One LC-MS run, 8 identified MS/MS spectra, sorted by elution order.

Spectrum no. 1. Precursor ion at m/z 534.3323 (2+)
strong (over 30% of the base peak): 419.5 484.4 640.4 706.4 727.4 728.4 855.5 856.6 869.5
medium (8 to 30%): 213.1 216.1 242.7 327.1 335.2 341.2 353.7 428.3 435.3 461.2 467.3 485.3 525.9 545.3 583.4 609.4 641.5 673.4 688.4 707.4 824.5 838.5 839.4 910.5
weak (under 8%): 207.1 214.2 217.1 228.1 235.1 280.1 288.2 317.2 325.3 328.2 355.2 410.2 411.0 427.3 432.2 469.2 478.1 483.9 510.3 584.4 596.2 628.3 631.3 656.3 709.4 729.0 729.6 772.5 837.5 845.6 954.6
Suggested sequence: LVQSGVPVIR
Estimated probability: 99%
Explained peaks: y2 288.2 | y4 484.4 | y5 583.4 | y6 640.4 | y7 727.4 | y8 855.5 | y9 954.6 | b2 213.1 | b3 341.2 | b4 428.3 | b5 485.3 | b6 584.4 | y7-H2O 709.4 | y8-H2O 837.5 | y8-NH3 838.5 | b4-H2O 410.2 | y4-NH3 or b5-H2O 467.3 | y6 isotope 641.5 | y7 isotope 728.4 | y8-NH3 isotope 839.4 | y8 isotope 856.6

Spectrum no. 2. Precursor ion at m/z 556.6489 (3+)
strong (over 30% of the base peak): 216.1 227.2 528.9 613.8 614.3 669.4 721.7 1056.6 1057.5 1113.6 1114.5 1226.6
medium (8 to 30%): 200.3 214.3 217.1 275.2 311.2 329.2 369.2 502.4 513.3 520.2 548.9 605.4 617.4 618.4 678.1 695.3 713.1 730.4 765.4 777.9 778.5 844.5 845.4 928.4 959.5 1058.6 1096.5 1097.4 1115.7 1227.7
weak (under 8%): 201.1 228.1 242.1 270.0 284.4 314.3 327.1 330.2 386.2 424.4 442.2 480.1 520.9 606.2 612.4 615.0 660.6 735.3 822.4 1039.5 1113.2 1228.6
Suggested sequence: IISQLGPDNLDNLKK
Estimated probability: 99%
Explained peaks: y2 275.2 | y4 502.4 | y5 617.4 | y6 730.4 | y7 844.5 | y8 959.5 | y9 1056.6 | y9++ 528.9 | y10 1113.6 | y11 1226.6 | y11++ 613.8 | y12++ 678.1 | y13++ 721.7 | y14++ 777.9 | b2 227.2 | b3 314.3 | b4 442.2 | b6 612.4 | y9-NH3 1039.5 | b4-H2O 424.4 | y9-NH3++ or y9-H2O++ 520.2 | y5 isotope 618.4 | y7 isotope 845.4 | y9 isotope 1057.5 | y11 isotope 1227.7

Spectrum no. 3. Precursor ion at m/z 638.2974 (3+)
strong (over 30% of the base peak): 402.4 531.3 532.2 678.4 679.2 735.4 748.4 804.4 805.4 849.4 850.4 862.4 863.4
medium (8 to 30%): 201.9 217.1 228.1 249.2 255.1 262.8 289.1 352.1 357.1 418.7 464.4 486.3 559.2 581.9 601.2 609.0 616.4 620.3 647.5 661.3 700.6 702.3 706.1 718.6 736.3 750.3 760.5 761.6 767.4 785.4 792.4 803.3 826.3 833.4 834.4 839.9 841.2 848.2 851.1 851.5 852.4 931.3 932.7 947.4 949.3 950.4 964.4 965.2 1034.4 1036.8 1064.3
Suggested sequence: SELRDFNSNN(deam)GFELNR
Estimated probability: 98%
Explained peaks: y2 289.1 | y3 402.4 | y4 531.3 | y5 678.4 | y6 735.4 | y7 850.4 | y8 964.4 | y13++ 792.4 | y14++ 849.4 | b2 217.1 | b4 486.3 | b5 601.2 | b6 748.4 | b7 862.4 | y5-NH3 661.3 | y7-NH3 833.4 | y8-NH3 947.4 | y9-NH3 1034.4 | y5 isotope 679.2 | y6 isotope 736.3 | b7 isotope 863.4

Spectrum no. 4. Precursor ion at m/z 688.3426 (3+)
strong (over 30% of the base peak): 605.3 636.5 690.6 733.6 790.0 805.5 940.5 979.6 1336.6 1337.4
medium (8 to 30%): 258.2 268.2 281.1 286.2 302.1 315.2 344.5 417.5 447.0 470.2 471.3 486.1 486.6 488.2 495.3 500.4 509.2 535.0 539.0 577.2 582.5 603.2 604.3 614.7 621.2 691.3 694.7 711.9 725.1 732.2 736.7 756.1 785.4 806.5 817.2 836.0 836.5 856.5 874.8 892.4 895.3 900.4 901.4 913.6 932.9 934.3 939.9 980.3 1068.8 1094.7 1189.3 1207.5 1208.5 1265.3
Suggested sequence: ALTAELKELDSSN(deam)SDAIER
Estimated probability: 95%
Explained peaks: y3 417.5 | y5 603.2 | y6 690.6 | y7 805.5 | y8 892.4 | y8++ 447.0 | y9 979.6 | y10 1094.7 | y11 1207.5 | y12 1336.6 | y17++ 939.9 | b3 286.2 | b8 856.5 | y7 isotope 806.5 | y11 isotope 1208.5

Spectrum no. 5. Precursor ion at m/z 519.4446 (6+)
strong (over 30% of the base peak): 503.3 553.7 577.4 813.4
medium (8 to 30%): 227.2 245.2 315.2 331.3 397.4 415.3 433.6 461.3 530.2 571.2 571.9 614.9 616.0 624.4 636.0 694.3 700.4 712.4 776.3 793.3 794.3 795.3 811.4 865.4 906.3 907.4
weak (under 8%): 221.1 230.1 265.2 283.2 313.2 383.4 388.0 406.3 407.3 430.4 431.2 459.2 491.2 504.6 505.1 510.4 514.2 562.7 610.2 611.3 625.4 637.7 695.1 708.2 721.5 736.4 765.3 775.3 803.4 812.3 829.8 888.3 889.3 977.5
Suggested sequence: TQHDETVTNDEIAADLKEHVIKPVIPAK
Estimated probability: 99%
Explained peaks: y3 315.2 | y6 624.4 | y8++ 433.6 | y15+++ 553.7 | y16+++ 577.4 | y17+++ 614.9 | b2 230.1 | b5 611.3 | b6 712.4 | b7 811.4 | b7++ 406.3 | b11++ 636.0 | b6-H2O 694.3 | b7-H2O 793.3 | y14++ or b7-NH3 794.3 | y16++ or y8 865.4 | y6 isotope 625.4 | b6-H2O isotope 695.1 | b7 isotope 812.3

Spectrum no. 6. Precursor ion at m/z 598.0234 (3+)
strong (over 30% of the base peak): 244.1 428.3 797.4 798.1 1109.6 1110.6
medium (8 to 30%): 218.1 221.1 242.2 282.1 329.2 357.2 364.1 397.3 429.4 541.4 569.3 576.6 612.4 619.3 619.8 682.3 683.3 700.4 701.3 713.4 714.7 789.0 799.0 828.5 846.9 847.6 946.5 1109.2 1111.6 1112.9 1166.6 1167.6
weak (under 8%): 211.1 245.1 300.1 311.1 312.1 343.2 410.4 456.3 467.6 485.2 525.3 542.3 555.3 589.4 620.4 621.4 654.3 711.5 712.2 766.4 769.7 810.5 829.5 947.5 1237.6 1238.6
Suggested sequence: VVGDALKPALDTALPIAK
Estimated probability: 99%
Explained peaks: y2 218.1 | y4 428.3 | y5 541.4 | y6 612.4 | y7 713.4 | y7++ 357.2 | y8 828.5 | y11 1109.6 | y12 1237.6 | y12++ 619.3 | y14++ 711.5 | y16++ 797.4 | y17++ 846.9 | b6 555.3 | y4-H2O 410.4 | y8-H2O 810.5 | a4 343.2 | y4 isotope 429.4 | y8 isotope 829.5 | y11 isotope 1110.6

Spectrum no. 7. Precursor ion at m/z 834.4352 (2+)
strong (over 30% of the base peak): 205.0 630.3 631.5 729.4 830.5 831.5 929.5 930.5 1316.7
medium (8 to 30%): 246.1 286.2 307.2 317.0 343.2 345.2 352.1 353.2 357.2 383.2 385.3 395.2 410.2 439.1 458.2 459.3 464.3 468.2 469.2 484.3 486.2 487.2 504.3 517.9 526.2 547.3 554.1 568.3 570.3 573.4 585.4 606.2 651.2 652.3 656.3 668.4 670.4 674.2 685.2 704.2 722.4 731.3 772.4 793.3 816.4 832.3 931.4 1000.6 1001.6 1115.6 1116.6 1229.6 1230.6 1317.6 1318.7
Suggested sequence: GFFSNDAVTVGDLVVK
Estimated probability: 99%
Explained peaks: y2 246.1 | y3 345.2 | y4 458.2 | y5 573.4 | y6 630.3 | y7 729.4 | y8 830.5 | y9 929.5 | y10 1000.6 | y11 1115.6 | y12 1229.6 | y13 1316.7 | b2 205.0 | b3 352.1 | b4 439.1 | b6-NH3 651.2 | y8 isotope 831.5 | y9 isotope 930.5 | y13 isotope 1317.6

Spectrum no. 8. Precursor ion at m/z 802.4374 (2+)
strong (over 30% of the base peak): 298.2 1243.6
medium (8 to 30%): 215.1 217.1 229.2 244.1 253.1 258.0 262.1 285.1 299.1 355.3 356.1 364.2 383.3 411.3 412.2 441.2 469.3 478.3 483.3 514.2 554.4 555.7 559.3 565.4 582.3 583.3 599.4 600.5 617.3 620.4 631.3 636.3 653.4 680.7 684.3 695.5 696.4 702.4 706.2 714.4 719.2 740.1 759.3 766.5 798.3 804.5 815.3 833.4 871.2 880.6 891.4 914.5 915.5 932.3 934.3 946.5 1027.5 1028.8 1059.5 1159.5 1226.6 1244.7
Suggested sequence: ALLIGGGIANFTDVAAT
Estimated probability: 99%
Explained peaks: y3 262.1 | b3 298.2 | b4 411.3 | b7 582.3 | b8 695.5 | b9 766.5 | b10 880.6 | b11 1027.5 | b13 1243.6 | y3-H2O 244.1 | y6-H2O 559.3 | y9-H2O 891.4 | b13-NH3 1226.6 | a4 383.3 | a7 554.4 | b7 isotope 583.3 | b8 isotope 696.4 | b13 isotope 1244.7

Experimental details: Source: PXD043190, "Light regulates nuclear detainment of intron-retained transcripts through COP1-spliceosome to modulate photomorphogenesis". Taxonomy: Arabidopsis thaliana. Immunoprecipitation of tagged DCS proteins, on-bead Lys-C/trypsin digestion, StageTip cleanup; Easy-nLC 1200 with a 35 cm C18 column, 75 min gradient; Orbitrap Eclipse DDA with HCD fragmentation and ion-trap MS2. Proteins were digested with trypsin. Tandem mass spectra were obtained by HCD. Low-resolution MS/MS; allow 0.5 m/z on fragment masses.